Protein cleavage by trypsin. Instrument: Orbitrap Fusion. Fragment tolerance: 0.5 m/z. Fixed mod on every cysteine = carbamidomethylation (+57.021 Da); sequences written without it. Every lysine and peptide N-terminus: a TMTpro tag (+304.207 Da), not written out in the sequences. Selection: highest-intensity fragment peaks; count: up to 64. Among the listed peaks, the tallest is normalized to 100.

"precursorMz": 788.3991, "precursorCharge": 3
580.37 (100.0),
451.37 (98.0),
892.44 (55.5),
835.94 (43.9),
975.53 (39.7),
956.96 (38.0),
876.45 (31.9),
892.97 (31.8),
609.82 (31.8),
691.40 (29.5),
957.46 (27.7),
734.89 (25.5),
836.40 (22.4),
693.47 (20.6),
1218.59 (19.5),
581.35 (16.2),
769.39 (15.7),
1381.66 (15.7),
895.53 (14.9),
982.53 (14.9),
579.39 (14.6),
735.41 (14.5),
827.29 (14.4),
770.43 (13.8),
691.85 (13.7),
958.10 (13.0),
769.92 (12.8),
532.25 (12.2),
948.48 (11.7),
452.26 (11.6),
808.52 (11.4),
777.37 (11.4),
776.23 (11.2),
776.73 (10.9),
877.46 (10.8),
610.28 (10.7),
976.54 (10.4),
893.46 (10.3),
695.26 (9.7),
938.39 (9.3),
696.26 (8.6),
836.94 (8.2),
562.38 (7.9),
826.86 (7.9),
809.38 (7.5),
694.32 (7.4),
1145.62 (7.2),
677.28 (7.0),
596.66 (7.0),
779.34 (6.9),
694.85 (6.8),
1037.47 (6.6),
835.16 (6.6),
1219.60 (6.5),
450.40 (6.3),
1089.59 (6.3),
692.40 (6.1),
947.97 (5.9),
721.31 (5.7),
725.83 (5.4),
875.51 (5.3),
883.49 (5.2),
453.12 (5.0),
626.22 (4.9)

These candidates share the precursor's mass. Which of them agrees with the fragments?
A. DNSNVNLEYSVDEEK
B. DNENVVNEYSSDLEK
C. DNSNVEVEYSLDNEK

Option: B; peptide: DNENVVNEYSSDLEK.

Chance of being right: 0.99
Peak identities:
  451.37 y1
  580.37 y2
  693.47 y3
  808.52 y4
  895.53 y5
  982.53 y6
  1145.62 y7
  695.26 y9 2+
  777.37 b4
  876.45 b5
  975.53 b6
  1089.59 b7
  1218.59 b8
  609.82 b8 2+
  1381.66 b9
  691.40 b9 2+
  734.89 b10 2+
  835.94 b12 2+
  892.44 b13 2+
  956.96 b14 2+
  562.38 y2-H2O
  725.83 b10-H2O 2+
  769.39 b11-H2O 2+
  826.86 b12-H2O 2+
  883.49 b13-H2O 2+
  947.97 b14-H2O 2+
  452.26 y1 iso1
  581.35 y2 iso1
  694.32 y3 iso1
  809.38 y4 iso1
  976.54 b6 iso1
  1219.60 b8 iso1